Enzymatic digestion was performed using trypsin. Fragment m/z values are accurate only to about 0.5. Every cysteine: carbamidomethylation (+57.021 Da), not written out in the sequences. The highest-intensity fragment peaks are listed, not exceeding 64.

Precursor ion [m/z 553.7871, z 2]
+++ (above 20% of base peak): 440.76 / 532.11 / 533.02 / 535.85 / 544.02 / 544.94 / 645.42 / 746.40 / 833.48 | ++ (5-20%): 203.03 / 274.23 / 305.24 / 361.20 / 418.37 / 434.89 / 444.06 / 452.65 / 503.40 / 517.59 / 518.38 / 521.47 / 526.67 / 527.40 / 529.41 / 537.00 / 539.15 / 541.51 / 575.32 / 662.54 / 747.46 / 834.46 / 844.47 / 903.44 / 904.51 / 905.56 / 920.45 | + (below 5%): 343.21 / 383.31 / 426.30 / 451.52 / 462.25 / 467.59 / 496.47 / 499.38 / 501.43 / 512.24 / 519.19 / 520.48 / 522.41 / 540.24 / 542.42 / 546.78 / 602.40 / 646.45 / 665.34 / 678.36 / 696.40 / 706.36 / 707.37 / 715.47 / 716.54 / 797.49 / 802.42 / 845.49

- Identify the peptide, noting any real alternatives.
  SDASTINLTGK
Posterior probability: 0.99
Lower-ranked matches: none in contention

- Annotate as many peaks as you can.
  203.03 b2, 274.23 b3, 305.24 y3, 343.21 b4-H2O, 361.20 b4, 418.37 y4, 444.06 y9-H2O^2 or b5-H2O, 462.25 b5, 532.11 y5, 544.94 parent-H2O^2, 575.32 b6, 645.42 y6, 646.45 y6 isotope, 746.40 y7, 747.46 y7 isotope, 802.42 b8, 833.48 y8, 834.46 y8 isotope, 903.44 b9, 904.51 y9, 905.56 y9 isotope

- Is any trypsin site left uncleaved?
  No, none.

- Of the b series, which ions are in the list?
  b2, b3, b4, b5, b6, b8 and b9.